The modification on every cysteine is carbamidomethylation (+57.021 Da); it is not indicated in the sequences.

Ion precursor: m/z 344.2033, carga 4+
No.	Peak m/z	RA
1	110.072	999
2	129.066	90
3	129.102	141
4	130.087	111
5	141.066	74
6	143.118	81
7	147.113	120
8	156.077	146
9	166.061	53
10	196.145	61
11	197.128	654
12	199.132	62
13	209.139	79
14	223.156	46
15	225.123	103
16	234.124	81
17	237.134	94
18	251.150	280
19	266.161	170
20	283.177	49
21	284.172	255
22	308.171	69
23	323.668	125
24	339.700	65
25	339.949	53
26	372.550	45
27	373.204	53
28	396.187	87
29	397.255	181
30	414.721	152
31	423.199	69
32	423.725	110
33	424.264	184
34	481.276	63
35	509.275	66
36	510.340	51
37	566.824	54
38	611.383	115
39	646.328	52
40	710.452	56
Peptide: QLDGIHVTILHK (secure)
Mods: none | Molecular formula: C62H104N18O17 | Calculated monoisotopic mass: 1372.7827 Da | Mass error: +1.0 ppm | Bond coverage: 8 of 11 | Protein: Pro-interleukin-16 (IL16, Q14005) | Species: Homo sapiens | Measured neutral mass: 1372.784 Da | Order not fixed by the main ion series: Q1-L2, D3-I5
Marked peaks:
147.113	y1
284.172	y2
397.255	y3
199.132	y3++
510.340	y4
611.383	y5
710.452	y6
424.264	y7++
283.177	y7+++
566.824	y10++
129.102	y1-H2O
130.087	y1-NH3
266.161	y2-H2O
225.123	b2-NH3
396.187	b4-H2O
509.275	b5-H2O
646.328	b6-H2O
323.668	b6-H2O++
373.204	b7-H2O++
423.725	b8-H2O++
339.700	prec-H2O++++
339.949	prec-NH3++++
209.139	int. HV-CO
223.156	int. IH-CO
237.134	int. HV
251.150	int. IH
308.171	int. GIH
423.199	int. DGIH
110.072	imm(H)

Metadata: This one is from Homo sapiens. The sample: material: peripheral blood mononuclear cell nuclear extract; treatment: none (nuclear proteome); extract: nuclear extract, FASP digest; method: label-free, SAX fractionation; fraction: SAX pH 11. For digestion, trypsin was used. Precursor fragmentation: HCD.